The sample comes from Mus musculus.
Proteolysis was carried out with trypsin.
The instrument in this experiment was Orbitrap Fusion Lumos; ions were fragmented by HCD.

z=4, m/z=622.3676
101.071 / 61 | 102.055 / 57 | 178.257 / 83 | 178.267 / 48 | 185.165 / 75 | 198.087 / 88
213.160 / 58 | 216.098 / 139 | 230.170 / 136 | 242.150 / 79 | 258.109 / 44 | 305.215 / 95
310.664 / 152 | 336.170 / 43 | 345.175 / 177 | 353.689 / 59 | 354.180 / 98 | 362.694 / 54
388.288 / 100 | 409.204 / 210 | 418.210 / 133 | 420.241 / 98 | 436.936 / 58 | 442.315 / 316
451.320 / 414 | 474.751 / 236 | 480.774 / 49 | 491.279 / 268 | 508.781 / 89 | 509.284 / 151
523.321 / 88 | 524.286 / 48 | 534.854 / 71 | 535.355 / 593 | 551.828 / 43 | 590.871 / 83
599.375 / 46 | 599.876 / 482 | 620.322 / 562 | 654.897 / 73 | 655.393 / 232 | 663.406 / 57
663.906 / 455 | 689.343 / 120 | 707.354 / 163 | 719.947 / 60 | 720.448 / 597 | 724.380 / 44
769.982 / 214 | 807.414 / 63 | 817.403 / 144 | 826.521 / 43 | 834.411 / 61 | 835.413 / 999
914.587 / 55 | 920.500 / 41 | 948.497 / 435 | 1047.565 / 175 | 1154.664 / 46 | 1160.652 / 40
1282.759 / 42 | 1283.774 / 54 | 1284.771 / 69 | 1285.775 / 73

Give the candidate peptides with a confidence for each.
(+304.21)-DAESQLVLQEWK(+304.21)K(+304.21)
Match confidence: near certain

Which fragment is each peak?
451.320	y1
442.315	y2 2+
535.355	y3 2+
599.876	y4 2+
663.906	y5 2+
720.448	y6 2+
769.982	y7 2+
826.521	y8 2+
420.241	b1
491.279	b2
620.322	b3
707.354	b4
835.413	b5
948.497	b6
1047.565	b7
1160.652	b8
590.871	y4-H2O 2+
654.897	y5-H2O 2+
655.393	y5-NH3 2+
689.343	b4-H2O
817.403	b5-H2O
807.414	a5
920.500	a6
185.165	int. LV-CO
198.087	int. SQ-H2O
213.160	int. LV
216.098	int. SQ
242.150	int. QL
258.109	int. QE
101.071	imm. Q
102.055	imm. E
305.215	tag ion

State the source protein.
5'-nucleotidase domain-containing protein 3 (Nt5dc3, Q3UHB1), residues 445 to 457 (shared; other genes: 1).

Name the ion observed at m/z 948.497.
The peak at m/z 948.497 is the ion b6, which here means the first 6 residues (DAESQL), charge 1+.

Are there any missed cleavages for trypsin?
Missed sites: 1, after K12.

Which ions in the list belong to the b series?
b1, b2, b3, b4, b5, b6, b7 and b8.